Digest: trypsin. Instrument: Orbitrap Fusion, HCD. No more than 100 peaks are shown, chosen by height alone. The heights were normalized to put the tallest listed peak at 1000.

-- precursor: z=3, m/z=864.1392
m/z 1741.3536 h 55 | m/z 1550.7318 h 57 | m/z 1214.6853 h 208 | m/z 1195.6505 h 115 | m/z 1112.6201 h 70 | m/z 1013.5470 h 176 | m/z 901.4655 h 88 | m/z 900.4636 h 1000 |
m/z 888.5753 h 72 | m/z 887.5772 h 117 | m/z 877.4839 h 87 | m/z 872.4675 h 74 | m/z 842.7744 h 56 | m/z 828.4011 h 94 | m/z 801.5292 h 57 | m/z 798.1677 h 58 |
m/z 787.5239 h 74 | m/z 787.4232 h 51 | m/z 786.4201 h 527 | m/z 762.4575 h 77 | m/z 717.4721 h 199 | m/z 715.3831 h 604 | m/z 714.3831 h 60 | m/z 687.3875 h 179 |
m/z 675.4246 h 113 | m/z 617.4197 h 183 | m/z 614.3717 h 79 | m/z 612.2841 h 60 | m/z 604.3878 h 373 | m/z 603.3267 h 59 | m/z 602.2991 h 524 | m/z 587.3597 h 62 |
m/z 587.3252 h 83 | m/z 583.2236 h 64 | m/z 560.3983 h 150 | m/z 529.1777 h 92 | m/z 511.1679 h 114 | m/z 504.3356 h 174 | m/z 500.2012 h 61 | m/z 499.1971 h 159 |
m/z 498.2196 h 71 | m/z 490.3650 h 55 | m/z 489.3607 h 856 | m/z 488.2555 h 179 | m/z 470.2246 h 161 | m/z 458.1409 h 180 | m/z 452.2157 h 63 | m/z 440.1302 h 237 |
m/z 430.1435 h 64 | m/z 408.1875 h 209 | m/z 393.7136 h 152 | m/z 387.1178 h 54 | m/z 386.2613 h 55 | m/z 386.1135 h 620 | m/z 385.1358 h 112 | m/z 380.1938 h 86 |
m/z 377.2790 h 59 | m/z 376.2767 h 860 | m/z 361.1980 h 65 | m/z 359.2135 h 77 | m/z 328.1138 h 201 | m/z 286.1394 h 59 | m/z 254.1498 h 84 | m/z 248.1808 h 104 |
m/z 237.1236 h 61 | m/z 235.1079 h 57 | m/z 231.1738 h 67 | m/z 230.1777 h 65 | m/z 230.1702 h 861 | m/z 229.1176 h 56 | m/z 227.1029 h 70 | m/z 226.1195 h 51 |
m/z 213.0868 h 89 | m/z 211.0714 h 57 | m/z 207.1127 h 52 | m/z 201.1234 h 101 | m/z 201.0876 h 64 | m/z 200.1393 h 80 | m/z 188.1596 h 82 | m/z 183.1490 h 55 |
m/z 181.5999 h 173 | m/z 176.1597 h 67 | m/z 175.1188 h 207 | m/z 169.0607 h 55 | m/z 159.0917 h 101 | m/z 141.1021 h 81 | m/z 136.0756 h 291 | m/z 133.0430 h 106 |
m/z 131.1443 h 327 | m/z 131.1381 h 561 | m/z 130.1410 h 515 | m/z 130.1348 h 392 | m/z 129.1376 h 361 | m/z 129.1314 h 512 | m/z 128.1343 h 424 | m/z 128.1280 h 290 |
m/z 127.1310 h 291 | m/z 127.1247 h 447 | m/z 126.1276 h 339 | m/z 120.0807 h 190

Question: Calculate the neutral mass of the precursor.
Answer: 2589.396 Da, calculated as (m/z − 1.00728) × 3.

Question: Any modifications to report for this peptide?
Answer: Yes, record a TMT 6/10/11-plex tag on the N-terminus and a TMT 6/10/11-plex tag on K19.

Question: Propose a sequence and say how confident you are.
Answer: (+229.16)-EENIANIVTYPDDGLIDLK(+229.16) (99%)

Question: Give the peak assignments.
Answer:
mz,ion
376.28,y1
489.36,y2
604.39,y3
717.47,y4
887.58,y6
1214.69,y9
359.21,b1
488.26,b2
602.30,b3
715.38,b4
786.42,b5
900.46,b6
1013.55,b7
1112.62,b8
587.36,y3-NH3
1195.65,b9-H2O
687.39,a4
872.47,a6
201.12,internal VT
213.09,internal PD
229.12,internal ID
286.14,internal DGL
328.11,internal PDD
385.14,internal PDDG
498.22,internal PDDGL
136.08,immonium Y
230.17,whole tag
126.13,tag reporter
127.12,tag reporter
127.13,tag reporter
128.13,tag reporter
128.13,tag reporter
129.13,tag reporter
129.14,tag reporter
130.13,tag reporter
130.14,tag reporter
131.14,tag reporter
131.14,tag reporter
231.17,whole tag iso1
377.28,y1 iso1
490.37,y2 iso1
787.42,b5 iso1
888.58,y6 iso1
901.47,b6 iso1